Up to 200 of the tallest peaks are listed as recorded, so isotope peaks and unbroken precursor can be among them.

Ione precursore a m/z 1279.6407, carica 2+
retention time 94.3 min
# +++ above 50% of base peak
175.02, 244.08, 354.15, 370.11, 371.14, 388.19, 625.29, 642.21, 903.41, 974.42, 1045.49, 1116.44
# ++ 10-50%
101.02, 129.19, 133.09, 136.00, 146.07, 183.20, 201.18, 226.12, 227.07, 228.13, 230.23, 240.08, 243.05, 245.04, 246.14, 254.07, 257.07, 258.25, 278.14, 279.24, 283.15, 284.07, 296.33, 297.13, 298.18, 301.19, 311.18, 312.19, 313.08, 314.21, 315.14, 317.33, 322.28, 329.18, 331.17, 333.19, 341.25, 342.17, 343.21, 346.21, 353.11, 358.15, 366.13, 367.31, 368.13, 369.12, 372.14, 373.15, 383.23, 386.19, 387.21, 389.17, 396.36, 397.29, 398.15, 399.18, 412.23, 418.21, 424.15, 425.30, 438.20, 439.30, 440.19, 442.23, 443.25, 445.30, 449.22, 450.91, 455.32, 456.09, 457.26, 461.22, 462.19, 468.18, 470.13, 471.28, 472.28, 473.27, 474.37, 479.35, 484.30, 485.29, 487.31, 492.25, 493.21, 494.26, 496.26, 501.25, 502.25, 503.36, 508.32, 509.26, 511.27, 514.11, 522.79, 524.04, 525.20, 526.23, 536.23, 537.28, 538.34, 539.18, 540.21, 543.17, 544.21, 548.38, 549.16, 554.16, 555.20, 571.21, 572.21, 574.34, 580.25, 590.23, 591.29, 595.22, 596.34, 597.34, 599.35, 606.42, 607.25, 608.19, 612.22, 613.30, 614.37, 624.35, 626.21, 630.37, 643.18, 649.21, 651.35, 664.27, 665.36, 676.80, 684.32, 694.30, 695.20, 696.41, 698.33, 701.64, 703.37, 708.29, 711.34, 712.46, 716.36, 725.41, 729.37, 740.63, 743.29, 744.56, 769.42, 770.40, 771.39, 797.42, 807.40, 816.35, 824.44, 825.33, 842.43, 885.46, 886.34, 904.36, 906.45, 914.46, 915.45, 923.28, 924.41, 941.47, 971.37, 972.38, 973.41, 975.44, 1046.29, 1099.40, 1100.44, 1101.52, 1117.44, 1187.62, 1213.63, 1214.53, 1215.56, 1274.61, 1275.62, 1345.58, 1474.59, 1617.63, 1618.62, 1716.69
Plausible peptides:
1. VTQQNASLVEE(me)ASAAAASLEEQAAR, probability 0.45
2. VTQQNASLVE(me)EASAAAASLEEQAAR, probability 0.45
Localization is not certain.
Assigned peaks (top candidate):
mz,ion
175.02,y1
201.18,b2
246.14,y2
301.19,a3
311.18,b3-18
329.18,b3
440.19,b4-17
445.30,y4
457.26,b4
554.16,b5-17
571.21,b5
572.21,b5 isotope
574.34,y5
642.21,b6
703.37,y6
711.34,b7-18
729.37,b7
816.35,y7
824.44,b8-18
842.43,b8
903.41,y8
904.36,y8 isotope
915.45,y18^2+
924.41,b9-17
941.47,b9
974.42,y9
975.44,y9 isotope
1045.49,y10
1046.29,y10 isotope
1116.44,y11
1117.44,y11 isotope
1187.62,y12
1213.63,b11
1274.61,y13
1275.62,y13 isotope
1345.58,y14
1617.63,y16
1618.62,y16 isotope
1716.69,y17

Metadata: The digesting enzyme was trypsin. Note that the instrument was Orbitrap Fusion Lumos. The fragment scans are low resolution (about ±0.5 m/z).